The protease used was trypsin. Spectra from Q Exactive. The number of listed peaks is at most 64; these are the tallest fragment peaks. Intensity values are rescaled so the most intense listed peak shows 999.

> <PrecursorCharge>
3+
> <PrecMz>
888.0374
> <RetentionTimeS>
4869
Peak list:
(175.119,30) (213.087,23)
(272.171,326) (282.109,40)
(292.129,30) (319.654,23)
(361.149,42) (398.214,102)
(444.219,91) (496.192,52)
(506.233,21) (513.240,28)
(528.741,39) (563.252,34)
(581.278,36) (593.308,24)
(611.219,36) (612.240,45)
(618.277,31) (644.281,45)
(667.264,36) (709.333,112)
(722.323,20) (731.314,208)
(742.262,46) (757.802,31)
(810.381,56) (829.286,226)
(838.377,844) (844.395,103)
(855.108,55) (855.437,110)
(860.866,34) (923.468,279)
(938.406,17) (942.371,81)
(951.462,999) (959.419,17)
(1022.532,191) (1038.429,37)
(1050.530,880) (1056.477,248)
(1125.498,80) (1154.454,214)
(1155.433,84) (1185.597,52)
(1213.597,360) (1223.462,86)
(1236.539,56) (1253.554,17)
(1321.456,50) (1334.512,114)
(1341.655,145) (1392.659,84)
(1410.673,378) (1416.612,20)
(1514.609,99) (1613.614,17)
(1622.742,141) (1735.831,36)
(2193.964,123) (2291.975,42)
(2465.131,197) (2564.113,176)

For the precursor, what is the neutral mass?
The expression (m/z − 1.00728) × 3 evaluates to 2661.090 Da.

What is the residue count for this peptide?
23 amino acid residues.

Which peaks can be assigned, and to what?
y1+ = 175.119; y2+ = 272.171; y4+ = 496.192; y5+ = 611.219; y6+ = 742.262; y7+ = 829.286; y8+ = 942.371; y10+ = 1154.454; y11+ = 1321.456; b4+ = 444.219; b5+ = 581.278; b6++ = 319.654; b7+ = 709.333; b8+ = 838.377; b9+ = 951.462; b10+ = 1050.530; b11+ = 1213.597; b12+ = 1341.655; b15++ = 860.866; y4-H3PO4+ = 398.214; y5-H3PO4+ = 513.240; y6-H3PO4+ = 644.281; y7-H3PO4+ = 731.314; y8-H3PO4+ = 844.395; y9-H3PO4+ = 959.419; y10-H3PO4+ = 1056.477; y10-H3PO4++ = 528.741; y11-H3PO4+ = 1223.462; y11-H3PO4++ = 612.240; y13-H3PO4+ = 1514.609; y13-H3PO4++ = 757.802; b13-H3PO4+ = 1410.673; b15-H3PO4+ = 1622.742; b16-H3PO4+ = 1735.831; a8+ = 810.381; a9+ = 923.468; a10+ = 1022.532; a11+ = 1185.597; int(PD) = 213.087; int(YQ) = 292.129

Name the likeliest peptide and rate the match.
ARTDHGAEIVYQS(+79.97)PDISMDGS(+79.97)PR
Certainty: very strong
Not ruled out: none close

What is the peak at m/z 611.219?
m/z 611.219 is due to y5+, that is, the last 5 residues (DGSPR), charge 1+.

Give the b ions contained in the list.
b4, b5, b6, b7, b8, b9, b10, b11, b12 and b15.